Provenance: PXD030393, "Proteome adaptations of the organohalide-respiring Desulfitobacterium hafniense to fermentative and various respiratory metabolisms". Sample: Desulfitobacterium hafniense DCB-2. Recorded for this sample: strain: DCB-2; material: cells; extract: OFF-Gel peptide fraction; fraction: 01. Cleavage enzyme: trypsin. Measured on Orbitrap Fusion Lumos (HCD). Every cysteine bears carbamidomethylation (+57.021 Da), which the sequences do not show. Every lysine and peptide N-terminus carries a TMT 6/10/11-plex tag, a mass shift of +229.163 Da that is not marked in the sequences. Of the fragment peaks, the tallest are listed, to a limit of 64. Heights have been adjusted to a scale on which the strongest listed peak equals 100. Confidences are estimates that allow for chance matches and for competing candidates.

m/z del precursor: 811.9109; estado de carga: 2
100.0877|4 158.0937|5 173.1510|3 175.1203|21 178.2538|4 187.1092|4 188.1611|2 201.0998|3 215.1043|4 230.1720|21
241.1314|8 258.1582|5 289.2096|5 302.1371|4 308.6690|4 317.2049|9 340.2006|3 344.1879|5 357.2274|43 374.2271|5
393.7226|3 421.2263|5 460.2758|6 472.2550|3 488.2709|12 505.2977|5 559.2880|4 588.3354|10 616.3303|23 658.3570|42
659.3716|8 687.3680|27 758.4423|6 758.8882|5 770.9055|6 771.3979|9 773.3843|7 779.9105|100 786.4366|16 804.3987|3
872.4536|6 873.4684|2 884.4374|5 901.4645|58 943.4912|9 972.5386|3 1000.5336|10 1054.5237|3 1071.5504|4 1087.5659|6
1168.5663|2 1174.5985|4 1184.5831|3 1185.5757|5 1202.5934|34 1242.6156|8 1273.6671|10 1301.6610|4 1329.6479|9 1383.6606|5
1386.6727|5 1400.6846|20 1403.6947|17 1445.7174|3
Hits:
1) SGNQAVDVSDVM(+15.99)R (confidence 99%)
Chemical formula: C62[13C]4H112N19[15N]O25S
Theoretical neutral mass: 1621.7933 Da
Bond coverage: 12 of 12
Source protein: Helicase domain protein (Dhaf_0637, B8FV56)
Precursor neutral mass: 1621.807 Da
Order taken from the database: none
Marked peaks: 158.0937 is y1-NH3; 175.1203 is y1; 230.1720 is intact tag; 258.1582 is y2-CH4SO; 289.2096 is a1; 302.1371 is internal DVS; 317.2049 is b1; 357.2274 is y3-CH4SO; 374.2271 is b2; 421.2263 is y3; 460.2758 is a3; 472.2550 is y4-CH4SO; 488.2709 is b3; 559.2880 is y5-CH4SO; 588.3354 is a4; 616.3303 is b4; 658.3570 is y6-CH4SO; 659.3716 is a5; 687.3680 is b5; 758.4423 is a6; 773.3843 is y7-CH4SO; 779.9105 is prec-CH4SO++; 786.4366 is b6; 872.4536 is y8-CH4SO; 873.4684 is a7; 884.4374 is b7-NH3; 901.4645 is b7; 943.4912 is y9-CH4SO; 972.5386 is a8; 1000.5336 is b8; 1071.5504 is y10-CH4SO; 1087.5659 is b9; 1174.5985 is a10; 1184.5831 is b10-H2O; 1185.5757 is b10-NH3; 1202.5934 is b10; 1242.6156 is y12-CH4SO; 1273.6671 is a11; 1301.6610 is b11